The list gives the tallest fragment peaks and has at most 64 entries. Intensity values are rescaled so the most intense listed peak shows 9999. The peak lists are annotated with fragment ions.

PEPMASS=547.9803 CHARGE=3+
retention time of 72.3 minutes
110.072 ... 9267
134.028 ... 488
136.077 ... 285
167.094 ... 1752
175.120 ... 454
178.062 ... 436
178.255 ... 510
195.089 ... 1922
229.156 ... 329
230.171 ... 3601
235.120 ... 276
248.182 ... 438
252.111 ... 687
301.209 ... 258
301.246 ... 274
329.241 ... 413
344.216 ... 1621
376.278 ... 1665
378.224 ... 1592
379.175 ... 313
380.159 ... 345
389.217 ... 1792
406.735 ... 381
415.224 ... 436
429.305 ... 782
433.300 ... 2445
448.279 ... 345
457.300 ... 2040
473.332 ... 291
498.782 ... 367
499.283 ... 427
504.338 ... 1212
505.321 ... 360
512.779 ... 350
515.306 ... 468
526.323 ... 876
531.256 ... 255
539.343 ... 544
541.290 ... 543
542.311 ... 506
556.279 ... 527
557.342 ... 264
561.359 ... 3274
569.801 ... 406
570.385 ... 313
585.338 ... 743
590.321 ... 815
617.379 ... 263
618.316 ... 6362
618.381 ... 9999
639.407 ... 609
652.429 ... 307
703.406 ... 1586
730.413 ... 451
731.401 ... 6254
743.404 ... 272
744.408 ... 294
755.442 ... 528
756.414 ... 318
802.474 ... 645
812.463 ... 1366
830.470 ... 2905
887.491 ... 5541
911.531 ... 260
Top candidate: unknown
Observed mass: 1640.919 Da

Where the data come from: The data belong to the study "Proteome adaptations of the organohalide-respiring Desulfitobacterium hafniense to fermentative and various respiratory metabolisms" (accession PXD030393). Sample origin: Desulfitobacterium hafniense DCB-2. enzyme=trypsin. The fragmentation method was HCD, and the measurements were made on Orbitrap Fusion Lumos.